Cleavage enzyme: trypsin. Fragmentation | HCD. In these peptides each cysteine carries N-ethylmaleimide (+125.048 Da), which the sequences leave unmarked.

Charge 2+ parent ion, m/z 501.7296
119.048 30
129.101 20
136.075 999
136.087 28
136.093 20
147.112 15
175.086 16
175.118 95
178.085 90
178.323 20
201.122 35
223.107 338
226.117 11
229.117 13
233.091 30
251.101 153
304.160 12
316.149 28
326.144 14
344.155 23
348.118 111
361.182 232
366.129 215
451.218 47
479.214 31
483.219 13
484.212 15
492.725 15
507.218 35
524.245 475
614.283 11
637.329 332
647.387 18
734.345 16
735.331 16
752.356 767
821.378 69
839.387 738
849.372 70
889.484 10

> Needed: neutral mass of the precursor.
Computed: 1001.445 Da. Method: (m/z − 1.00728) × 2.

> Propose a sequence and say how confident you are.
YSDLYGER
Confidence in the match: 99%

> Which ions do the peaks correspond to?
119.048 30 unassigned
129.101 20 unassigned
136.075 999 imm Y
136.087 28 unassigned
136.093 20 unassigned
147.112 15 unassigned
175.086 16 unassigned
175.118 95 y1
178.085 90 unassigned
178.323 20 unassigned
201.122 35 internal DL-CO
223.107 338 a2
226.117 11 unassigned
229.117 13 internal DL
233.091 30 b2-H2O
251.101 153 b2
304.160 12 y2
316.149 28 internal SDL
326.144 14 unassigned
344.155 23 y3-NH3
348.118 111 b3-H2O
361.182 232 y3
366.129 215 b3
451.218 47 a4
479.214 31 b4
483.219 13 unassigned
484.212 15 unassigned
492.725 15 prec-H2O^2+
507.218 35 y4-NH3
524.245 475 y4
614.283 11 unassigned
637.329 332 y5
647.387 18 unassigned
734.345 16 y6-H2O
735.331 16 y6-NH3
752.356 767 y6
821.378 69 y7-H2O
839.387 738 y7
849.372 70 unassigned
889.484 10 unassigned